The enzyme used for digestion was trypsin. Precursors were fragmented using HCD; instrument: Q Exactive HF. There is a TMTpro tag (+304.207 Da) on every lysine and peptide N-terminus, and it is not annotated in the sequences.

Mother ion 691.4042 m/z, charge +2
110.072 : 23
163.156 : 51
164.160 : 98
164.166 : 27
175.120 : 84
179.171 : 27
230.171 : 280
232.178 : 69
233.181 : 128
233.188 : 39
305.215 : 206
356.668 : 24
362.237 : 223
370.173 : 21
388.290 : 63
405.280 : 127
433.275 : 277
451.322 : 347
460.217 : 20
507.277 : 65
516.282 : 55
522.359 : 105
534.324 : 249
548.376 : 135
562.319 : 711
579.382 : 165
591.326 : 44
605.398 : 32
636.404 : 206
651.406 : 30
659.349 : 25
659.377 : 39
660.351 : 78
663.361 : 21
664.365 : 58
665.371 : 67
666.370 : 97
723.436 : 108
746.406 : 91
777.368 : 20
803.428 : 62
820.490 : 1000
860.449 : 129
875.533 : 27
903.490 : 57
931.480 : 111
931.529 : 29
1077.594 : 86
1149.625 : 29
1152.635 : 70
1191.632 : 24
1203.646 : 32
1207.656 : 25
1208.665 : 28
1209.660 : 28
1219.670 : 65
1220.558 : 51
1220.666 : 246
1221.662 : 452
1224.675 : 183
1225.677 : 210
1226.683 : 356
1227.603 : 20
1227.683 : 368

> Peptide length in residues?
Its length is 9 residues.

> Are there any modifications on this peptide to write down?
No modifications to list.

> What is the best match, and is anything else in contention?
GAEPSGGAK, 0.99

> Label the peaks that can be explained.
mz,ion
305.22,whole tag
362.24,b1+
370.17,int PSGGA
405.28,a2+
433.28,b2+
451.32,y1+
522.36,y2+
534.32,a3+
562.32,b3+
579.38,y3+
636.40,y4+
659.38,b4+
723.44,y5+
746.41,b5+
803.43,b6+
820.49,y6+
860.45,b7+
903.49,a8+
931.48,b8+
931.53,y7-H2O+

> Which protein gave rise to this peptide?
Trimeric intracellular cation channel type B (Tmem38b, Q9DAV9), residues 277 to 285.

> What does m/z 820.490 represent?
It is y6+ at m/z 820.490: the last 6 residues (PSGGAK), charge 1+.